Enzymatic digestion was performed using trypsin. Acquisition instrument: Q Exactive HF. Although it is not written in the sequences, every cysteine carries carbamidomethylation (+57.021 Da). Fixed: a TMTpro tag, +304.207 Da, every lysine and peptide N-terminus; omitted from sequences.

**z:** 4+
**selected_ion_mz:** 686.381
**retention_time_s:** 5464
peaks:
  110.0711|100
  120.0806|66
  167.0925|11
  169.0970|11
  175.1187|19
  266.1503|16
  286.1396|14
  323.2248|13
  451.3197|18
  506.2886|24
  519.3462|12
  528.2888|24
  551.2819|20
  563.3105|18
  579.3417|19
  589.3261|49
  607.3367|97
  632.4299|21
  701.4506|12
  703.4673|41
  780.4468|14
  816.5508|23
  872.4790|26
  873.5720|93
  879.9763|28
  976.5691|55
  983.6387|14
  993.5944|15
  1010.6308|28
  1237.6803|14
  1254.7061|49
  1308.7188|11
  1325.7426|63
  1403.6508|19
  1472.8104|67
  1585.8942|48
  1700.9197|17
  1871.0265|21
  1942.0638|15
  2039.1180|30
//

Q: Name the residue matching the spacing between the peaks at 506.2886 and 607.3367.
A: The spacing comes out at 101.0481. That corresponds to threonine (T), residue mass 101.0477.

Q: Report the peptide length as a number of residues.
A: The peptide is 25 residues long.

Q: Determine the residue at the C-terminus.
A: That is arginine (R).

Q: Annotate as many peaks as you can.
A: y1 (175.1187); y5 (528.2888); y9 (993.5944); y12 (1254.7061); y13 (1325.7426); y14 (1472.8104); y15 (1585.8942); y16 (1700.9197); y18 (1871.0265); y19 (1942.0638); y20 (2039.1180); b3 (506.2886); b4 (607.3367); b7 (872.4790); y7-17 (780.4468); y9-17 (976.5691); y12-17 (1237.6803); y13-17 (1308.7188); b4-18 (589.3261); a4 (579.3417); PA internal (169.0970); PPA internal (266.1503); STP internal (286.1396); PPALGD internal (551.2819); immonium F (120.0806)

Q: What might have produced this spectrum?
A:
#1 GGSTPPALGDLFAGGFPVLRPAGQR	0.99